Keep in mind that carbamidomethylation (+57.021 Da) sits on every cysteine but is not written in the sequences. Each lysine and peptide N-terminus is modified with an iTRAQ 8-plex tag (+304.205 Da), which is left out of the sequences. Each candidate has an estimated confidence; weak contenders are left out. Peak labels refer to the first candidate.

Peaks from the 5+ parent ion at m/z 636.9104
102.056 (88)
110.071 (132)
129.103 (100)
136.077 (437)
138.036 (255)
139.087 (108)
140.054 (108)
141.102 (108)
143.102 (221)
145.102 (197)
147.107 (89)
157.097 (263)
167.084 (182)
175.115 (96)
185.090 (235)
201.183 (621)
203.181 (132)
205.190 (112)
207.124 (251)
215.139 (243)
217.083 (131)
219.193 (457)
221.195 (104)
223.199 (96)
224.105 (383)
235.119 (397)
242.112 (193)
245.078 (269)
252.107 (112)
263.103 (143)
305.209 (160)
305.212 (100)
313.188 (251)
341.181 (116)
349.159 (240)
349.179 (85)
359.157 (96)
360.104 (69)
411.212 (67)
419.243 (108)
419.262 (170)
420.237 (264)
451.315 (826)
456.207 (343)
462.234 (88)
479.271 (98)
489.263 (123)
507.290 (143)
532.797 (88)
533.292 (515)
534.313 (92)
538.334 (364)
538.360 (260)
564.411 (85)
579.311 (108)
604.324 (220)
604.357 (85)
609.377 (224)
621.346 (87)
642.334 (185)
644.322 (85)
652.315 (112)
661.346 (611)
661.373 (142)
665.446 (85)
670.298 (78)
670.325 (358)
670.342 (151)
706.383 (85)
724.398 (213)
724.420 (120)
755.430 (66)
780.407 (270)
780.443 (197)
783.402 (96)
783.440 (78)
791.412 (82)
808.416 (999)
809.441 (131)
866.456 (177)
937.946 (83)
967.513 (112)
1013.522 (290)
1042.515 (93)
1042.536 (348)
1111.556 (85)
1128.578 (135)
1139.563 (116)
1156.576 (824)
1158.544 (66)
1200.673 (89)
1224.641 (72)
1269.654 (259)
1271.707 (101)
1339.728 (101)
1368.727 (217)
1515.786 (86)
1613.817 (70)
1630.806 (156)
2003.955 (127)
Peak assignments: {"102.056": "E immonium", "110.071": "H immonium", "224.105": "int PSG-H2O", "242.112": "int PSG", "305.212": "tag ion", "341.181": "int PSGV", "349.159": "int PHN", "359.157": "int SGVD", "360.104": "int DED", "419.262": "b_1", "451.315": "y_1", "456.207": "int PSGVD", "532.797": "y_8 2+", "533.292": "b_2", "538.360": "y_2", "604.324": "b_3", "609.377": "y_3", "644.322": "b_4-NH3", "661.346": "b_4", "706.383": "y_4-H2O", "724.420": "y_4", "791.412": "b_5-NH3", "808.416": "b_5", "937.946": "b_14 2+", "967.513": "y_7", "1042.536": "b_7", "1128.578": "a_8", "1139.563": "b_8-NH3", "1156.576": "b_8", "1269.654": "b_9", "1368.727": "b_10", "1515.786": "b_11", "1613.817": "b_12-NH3", "1630.806": "b_12", "2003.955": "b_15"}
Candidates:
1) NNAGFPHNIVFDEDEIPSGVDASK	0.99
Modified residues: only the fixed ones; Mass error: -26.0 ppm; Share of listed intensity explained: 44%; Bond coverage: 19 of 23; Observed mass: 3179.516 Da; Order not fixed by the main ion series: P6-H7, E13-D14, S18-V20

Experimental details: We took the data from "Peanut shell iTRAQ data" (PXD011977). The sample was taken from Arachis hypogaea. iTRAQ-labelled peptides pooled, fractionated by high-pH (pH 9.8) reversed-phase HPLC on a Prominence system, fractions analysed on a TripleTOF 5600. Recorded for this sample: run type: fraction series; material: shell; extract: high-pH reversed-phase peptide fraction; itraq channels: mixed treatment conditions. The digesting enzyme was trypsin. The data come from TripleTOF 5600.